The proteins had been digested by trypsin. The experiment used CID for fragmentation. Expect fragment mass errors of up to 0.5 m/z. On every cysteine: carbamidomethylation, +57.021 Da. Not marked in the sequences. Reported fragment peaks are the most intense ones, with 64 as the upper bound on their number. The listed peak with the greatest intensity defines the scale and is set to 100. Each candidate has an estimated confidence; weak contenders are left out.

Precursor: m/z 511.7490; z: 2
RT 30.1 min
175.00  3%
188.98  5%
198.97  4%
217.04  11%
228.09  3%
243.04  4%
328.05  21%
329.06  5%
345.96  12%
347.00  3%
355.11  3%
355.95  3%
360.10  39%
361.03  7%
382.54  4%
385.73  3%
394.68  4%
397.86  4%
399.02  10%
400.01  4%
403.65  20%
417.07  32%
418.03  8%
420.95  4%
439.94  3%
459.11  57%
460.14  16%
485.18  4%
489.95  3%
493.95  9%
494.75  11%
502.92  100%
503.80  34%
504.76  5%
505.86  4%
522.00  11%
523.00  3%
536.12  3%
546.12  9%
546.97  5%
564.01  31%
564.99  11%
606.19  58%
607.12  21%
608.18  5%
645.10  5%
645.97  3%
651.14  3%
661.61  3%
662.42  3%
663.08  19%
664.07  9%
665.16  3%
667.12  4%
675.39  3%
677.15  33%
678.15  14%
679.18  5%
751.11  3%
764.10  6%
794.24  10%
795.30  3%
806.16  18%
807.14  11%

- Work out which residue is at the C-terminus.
  R (arginine).

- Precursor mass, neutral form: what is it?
  By the relation M = (m/z − 1.00728) × 2, M is 1021.483 Da.

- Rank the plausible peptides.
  {"DTEAFVNAR": 0.99}

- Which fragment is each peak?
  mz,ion
502.92,prec-H2O(2+)
606.19,y5
459.11,y4
360.10,y3
677.15,y6
417.07,b4
564.01,b5
607.12,y5+i
328.05,b3-H2O
403.65,y7(2+)
663.08,b6
806.16,y7
460.14,y4+i
678.15,y6+i
345.96,b3
217.04,b2
807.14,y7+i
564.99,b5+i
399.02,b4-H2O
664.07,b6+i
546.12,b5-H2O
418.03,b4+i
361.03,y3+i
188.98,a2
645.10,b6-H2O
198.97,b2-H2O
400.01,b4-H2O+i
228.09,y2-H2O
175.00,y1

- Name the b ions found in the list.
  b2, b3, b4, b5 and b6.